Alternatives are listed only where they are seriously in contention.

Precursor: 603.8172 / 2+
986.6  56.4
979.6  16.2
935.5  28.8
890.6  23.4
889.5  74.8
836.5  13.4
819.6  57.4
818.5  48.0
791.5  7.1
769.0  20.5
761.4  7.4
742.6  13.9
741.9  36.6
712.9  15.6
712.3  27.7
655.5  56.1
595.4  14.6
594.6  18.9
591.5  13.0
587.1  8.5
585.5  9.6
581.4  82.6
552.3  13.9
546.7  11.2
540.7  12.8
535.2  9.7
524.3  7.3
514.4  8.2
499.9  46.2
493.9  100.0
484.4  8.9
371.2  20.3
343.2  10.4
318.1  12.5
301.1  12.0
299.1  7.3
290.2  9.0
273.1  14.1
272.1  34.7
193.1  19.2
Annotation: 193.1 is a(1) | 272.1 is y(2) | 290.2 is a(2) | 318.1 is b(2) | 371.2 is y(3) or b(3)-18 | 484.4 is y(4) | 493.9 is y(9)^2 | 524.3 is a(4) | 552.3 is b(4) | 655.5 is y(6) | 818.5 is y(7) | 836.5 is b(7) | 889.5 is y(8) | 890.6 is y(8) M+1 | 935.5 is b(8) | 986.6 is y(9)
Sequences that fit:
#1 [Carbamidomethyl]-YPAYGNLVPR | 0.50
Observed mass: 1205.620 Da

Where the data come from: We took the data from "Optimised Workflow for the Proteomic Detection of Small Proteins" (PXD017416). Sample species: Bacillus subtilis subsp. subtilis str. 168. Protein cleavage by trypsin. How were the ions fragmented? By CID. The fragment scans are low resolution (about ±0.5 m/z).